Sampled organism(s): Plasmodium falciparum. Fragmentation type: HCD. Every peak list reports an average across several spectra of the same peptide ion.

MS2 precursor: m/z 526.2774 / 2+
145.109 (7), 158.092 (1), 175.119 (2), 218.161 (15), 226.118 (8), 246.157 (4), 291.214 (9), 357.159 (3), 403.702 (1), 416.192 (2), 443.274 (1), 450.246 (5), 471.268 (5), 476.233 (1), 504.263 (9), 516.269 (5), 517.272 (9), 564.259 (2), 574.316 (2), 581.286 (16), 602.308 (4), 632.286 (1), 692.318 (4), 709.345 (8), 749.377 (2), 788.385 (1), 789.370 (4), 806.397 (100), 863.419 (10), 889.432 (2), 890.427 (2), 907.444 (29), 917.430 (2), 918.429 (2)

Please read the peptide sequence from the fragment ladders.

Taking the precursor at m/z 526.2774 with its charge of 2+, we get a neutral mass of 1050.540 Da.

Reading the y ions from the C-terminus, with water plus a proton (19.018) as the start:
y1 175.119: +156.101 = R
y3 450.246: +275.127 = a gap, perhaps F + Q
y4 581.286: +131.040 = M
y5 709.345: +128.059 = Q
y6 806.397: +97.052 = P
MH+ minus the last y ion: 245.15 = T with the terminal +144.10

Series: b; read from: N-terminus; start: a proton (1.007):
b1 246.157: +245.150 = T with the terminal +144.10
b3 471.268: +225.111 = a gap, perhaps P + Q
b4 602.308: +131.040 = M
b5 749.377: +147.069 = F
The last b ion falls 284.16 short of MH+ minus water, which corresponds to a gap, perhaps Q + R

The complement of y 175.119 lies 128.06 from b 749.377: Q

Answer: the peptide is [iTRAQ4plex]-TPQMFQR, with calculated mass 1050.540 Da.

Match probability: 99%
Peak labels:
ion	m/z
y1	175.119
y3	450.246
y4	581.286
y5	709.345
y6	806.397
y6²⁺	403.702
b1	246.157
b3	471.268
b4	602.308
b5	749.377
y1-NH3	158.092
y4-NH3	564.259
y5-NH3	692.318
y6-NH3	789.370
a1	218.161
a3	443.274
a4	574.316
precursor-H2O²⁺	517.272
PQ internal	226.118
PQM internal	357.159
PQMFQ internal	632.286
tag ion	145.109